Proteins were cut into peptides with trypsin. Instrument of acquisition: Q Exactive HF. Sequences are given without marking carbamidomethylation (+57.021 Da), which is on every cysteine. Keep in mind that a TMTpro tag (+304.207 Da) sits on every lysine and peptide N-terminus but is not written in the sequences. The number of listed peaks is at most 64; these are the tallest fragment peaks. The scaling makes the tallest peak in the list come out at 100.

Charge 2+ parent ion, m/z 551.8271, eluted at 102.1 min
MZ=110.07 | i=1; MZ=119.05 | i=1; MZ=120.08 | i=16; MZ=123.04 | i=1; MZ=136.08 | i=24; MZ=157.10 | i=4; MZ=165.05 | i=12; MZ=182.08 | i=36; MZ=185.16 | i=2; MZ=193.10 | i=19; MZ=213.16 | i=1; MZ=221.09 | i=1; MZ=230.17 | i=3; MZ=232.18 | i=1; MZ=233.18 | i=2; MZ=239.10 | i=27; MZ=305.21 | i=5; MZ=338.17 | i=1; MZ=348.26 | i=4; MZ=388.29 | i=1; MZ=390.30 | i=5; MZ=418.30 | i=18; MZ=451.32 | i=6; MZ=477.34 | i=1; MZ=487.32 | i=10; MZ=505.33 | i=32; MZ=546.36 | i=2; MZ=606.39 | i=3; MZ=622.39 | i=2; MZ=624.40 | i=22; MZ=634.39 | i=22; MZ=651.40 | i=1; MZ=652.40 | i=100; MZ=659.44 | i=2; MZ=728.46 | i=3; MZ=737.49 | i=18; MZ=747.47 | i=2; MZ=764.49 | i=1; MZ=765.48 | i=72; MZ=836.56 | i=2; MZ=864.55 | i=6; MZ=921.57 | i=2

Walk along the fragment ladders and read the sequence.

The precursor's neutral mass is 1101.640 Da, given m/z 551.8271 and charge 2+.

y series | from C-terminus | start H2O + H+ (19.018):
y1 182.08: +163.06 = Y
y2 239.10: +57.02 = G
y3 338.17: +99.07 = V
Going from the last y ion to the whole peptide (MH+): 764.48 = an unassigned stretch

b series, read from the N-terminus, beginning at a proton (1.007):
b1 418.30: +417.29 = L/I with the terminal +304.21
b2 505.33: +87.03 = S
b3 652.40: +147.07 = F
b4 765.48: +113.08 = L/I
b5 864.55: +99.07 = V
b6 921.57: +57.02 = G
MH+ - H2O - last b ion: 163.07 = Y

The match is LSFLVGY (calculated mass 1101.639 Da). Telling L from I takes more than these masses.

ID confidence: 99%
Explained peaks:
- 652.40: b3
- 765.48: b4
- 182.08: y1
- 505.33: b2
- 239.10: y2
- 136.08: imm(Y)
- 624.40: a3
- 634.39: b3-H2O
- 737.49: a4
- 418.30: b1
- 120.08: imm(F)
- 487.32: b2-H2O
- 864.55: b5
- 305.21: tag ion
- 390.30: a1
- 157.10: int VG
- 747.47: b4-H2O
- 921.57: b6
- 185.16: int LV-CO
- 836.56: a5
- 338.17: y3
- 477.34: a2
- 221.09: y2-H2O
- 213.16: int LV